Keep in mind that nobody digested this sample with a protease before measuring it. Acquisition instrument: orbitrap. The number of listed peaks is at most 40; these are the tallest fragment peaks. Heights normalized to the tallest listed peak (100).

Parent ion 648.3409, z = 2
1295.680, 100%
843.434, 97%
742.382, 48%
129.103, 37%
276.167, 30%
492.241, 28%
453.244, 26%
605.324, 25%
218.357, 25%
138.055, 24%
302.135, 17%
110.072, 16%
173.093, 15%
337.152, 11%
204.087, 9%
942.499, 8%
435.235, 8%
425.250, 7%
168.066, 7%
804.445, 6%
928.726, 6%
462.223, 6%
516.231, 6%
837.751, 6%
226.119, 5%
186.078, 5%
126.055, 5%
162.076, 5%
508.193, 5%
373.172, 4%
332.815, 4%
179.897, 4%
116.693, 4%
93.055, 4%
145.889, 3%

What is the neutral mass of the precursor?
Neutral mass = 2 × (m/z − 1.00728) = 1294.667 Da.

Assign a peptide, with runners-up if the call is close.
[-17.0265]-QNKVTHLSETR
Match probability: 99%

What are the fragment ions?
110.072 -> imm H, 276.167 -> y2, 337.152 -> b3-NH3, 425.250 -> a4, 435.235 -> b4-H2O, 453.244 -> b4, 492.241 -> y4, 605.324 -> y5, 742.382 -> y6, 804.445 -> b7, 843.434 -> y7, 942.499 -> y8

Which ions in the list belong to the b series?
b4 and b7.

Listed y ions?
y2, y4, y5, y6, y7 and y8.

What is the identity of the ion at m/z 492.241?
The ion at m/z 492.241 is y4, corresponding to the last 4 residues (SETR), charge 1+.

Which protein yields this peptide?
Phosphatidylinositide phosphatase SAC2 (INPP5F, Q9Y2H2), residues 968 to 978.